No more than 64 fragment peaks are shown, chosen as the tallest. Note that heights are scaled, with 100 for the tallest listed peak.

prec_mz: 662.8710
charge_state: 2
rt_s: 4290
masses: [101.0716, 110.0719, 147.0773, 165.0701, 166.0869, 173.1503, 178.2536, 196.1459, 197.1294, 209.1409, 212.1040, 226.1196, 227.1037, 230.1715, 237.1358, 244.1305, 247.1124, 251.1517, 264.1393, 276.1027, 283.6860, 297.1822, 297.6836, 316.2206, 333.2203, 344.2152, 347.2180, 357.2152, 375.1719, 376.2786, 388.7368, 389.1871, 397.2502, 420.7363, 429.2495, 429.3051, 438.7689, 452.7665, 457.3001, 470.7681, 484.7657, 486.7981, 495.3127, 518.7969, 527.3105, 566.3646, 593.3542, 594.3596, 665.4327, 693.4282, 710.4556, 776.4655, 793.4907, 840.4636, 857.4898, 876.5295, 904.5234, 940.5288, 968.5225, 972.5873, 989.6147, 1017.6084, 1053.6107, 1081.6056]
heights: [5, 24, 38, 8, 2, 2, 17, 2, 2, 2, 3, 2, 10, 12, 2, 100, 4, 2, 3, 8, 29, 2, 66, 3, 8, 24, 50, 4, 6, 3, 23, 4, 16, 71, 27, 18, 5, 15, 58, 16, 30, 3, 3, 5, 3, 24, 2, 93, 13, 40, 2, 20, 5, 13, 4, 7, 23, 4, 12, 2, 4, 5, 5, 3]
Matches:
1. (+229.16)-NLHVM(+15.99)QLPQ (confidence 0.99)
Mods: a TMT 6/10/11-plex tag on the N-terminus and oxidation on M5
Molecular formula: C55[13C]4H98N15[15N]O16S
Calculated mass: 1323.7172 Da
Precursor error: +7.7 ppm
Matched intensity: 72%
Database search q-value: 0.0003
Organism: Desulfitobacterium hafniense
Precursor neutral mass: 1323.727 Da
Cleavage: one end was not made by the enzyme
Annotated peaks: {"y2": 244.1305, "b3": 594.3596, "b5^2+": 420.7363, "b2": 457.3001, "b4^2+": 347.2180, "b4": 693.4282, "y1": 147.0773, "b6^2+": 484.7657, "a3": 566.3646, "imm. H": 110.0719, "b1": 344.2152, "b6-CH4SO": 904.5234, "b5-CH4SO": 776.4655, "a2": 429.3051, "b5": 840.4636, "a4": 665.4327, "b6": 968.5225, "whole tag": 230.1715, "y2-NH3": 227.1037, "M(+15.99)Q internal": 276.1027, "VM(+15.99)Q internal": 375.1719, "b7-CH4SO": 1017.6084, "imm. Q": 101.0716, "a7": 1053.6107, "VM(+15.99) internal": 247.1124, "a6": 940.5288, "M(+15.99)QL internal": 389.1871, "y3": 357.2152, "a1": 316.2206, "b7": 1081.6056, "LH internal": 251.1517, "HV internal": 237.1358, "y2-H2O": 226.1196, "HV-CO internal": 209.1409}

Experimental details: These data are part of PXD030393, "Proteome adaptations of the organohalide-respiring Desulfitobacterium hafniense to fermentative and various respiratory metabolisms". Sampled organism(s): Desulfitobacterium hafniense DCB-2. Experimental condition: strain: DCB-2; material: cells; extract: OFF-Gel peptide fraction; fraction: 09. Enzymatic digestion was performed using trypsin. Spectra were recorded on Orbitrap Fusion Lumos using HCD fragmentation.